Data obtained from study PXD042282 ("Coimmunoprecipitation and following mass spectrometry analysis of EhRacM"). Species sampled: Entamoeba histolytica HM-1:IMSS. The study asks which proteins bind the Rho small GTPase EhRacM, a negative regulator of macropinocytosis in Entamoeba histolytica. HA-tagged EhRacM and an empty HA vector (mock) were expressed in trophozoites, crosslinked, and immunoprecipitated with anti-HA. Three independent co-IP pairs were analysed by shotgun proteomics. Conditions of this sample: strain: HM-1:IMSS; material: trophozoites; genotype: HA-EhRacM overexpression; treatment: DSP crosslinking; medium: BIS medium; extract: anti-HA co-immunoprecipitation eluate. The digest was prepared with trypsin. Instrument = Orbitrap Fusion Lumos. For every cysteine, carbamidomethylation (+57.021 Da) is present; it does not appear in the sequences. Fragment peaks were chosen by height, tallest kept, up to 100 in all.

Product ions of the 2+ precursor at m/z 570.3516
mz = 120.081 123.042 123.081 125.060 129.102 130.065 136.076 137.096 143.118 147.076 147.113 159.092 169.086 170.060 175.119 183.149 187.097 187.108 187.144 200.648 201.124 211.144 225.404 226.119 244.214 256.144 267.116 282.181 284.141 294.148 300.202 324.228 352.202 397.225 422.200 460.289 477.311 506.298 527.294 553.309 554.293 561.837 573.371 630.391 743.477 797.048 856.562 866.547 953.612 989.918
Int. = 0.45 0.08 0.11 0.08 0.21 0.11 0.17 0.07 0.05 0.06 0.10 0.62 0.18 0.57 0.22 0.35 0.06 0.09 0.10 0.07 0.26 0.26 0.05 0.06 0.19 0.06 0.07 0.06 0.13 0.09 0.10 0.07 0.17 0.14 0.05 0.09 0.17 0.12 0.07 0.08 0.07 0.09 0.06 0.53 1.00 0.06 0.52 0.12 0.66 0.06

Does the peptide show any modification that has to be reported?
Nope.

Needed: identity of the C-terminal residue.
Arginine, i.e. R.

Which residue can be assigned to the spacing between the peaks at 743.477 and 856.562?
With a residue mass of 113.084, leucine or isoleucine (L/I) matches the gap of 113.085.

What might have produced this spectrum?
- WPILGLSVVR (very strong)

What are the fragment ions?
immonium W (159.092), y1 (175.119), internal PI-CO (183.149), internal SV (187.108), internal LS (201.124), internal PI (211.144), a2 (256.144), b2 (284.141), internal PIL (324.228), b3 (397.225), y4 (460.289), y9++ (477.311), p-NH3++ (561.837), y5 (573.371), y6 (630.391), y7 (743.477), y8 (856.562), y9 (953.612)

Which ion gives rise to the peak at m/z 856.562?
The signal at m/z 856.562 corresponds to y8, namely the last 8 residues (ILGLSVVR), charge 1+.

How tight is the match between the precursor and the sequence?
That is an error of +2.1 ppm, since the calculated m/z is 570.3504.